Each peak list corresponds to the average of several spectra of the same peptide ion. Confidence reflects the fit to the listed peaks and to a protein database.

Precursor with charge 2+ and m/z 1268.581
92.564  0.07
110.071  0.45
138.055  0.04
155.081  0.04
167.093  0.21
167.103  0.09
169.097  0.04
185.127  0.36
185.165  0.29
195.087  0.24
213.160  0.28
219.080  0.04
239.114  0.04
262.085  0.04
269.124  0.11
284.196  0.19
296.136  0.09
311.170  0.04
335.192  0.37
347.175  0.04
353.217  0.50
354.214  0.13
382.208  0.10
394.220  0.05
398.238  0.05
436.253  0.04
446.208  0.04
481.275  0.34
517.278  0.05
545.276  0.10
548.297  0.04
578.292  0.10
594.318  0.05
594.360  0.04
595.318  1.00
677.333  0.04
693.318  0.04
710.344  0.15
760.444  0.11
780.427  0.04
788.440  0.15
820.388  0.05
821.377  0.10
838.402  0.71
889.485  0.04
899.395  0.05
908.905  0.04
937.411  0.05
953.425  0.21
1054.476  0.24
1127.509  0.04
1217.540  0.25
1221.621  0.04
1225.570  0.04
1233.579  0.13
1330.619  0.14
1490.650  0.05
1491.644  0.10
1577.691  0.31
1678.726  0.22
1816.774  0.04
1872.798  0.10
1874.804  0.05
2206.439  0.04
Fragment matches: immonium H = 110.071, a2 = 185.165, b2 = 213.160, b3 = 284.196, a6 = 517.278, b6 = 545.276, b15 = 1577.691
Match: LVAMGG(ox)IGHTSC(cam)LYTDQDNQPAR(ox) (60%) or something unlisted (40%)

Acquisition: The biological source of the sample is Escherichia coli. Ion dissociation was performed by HCD.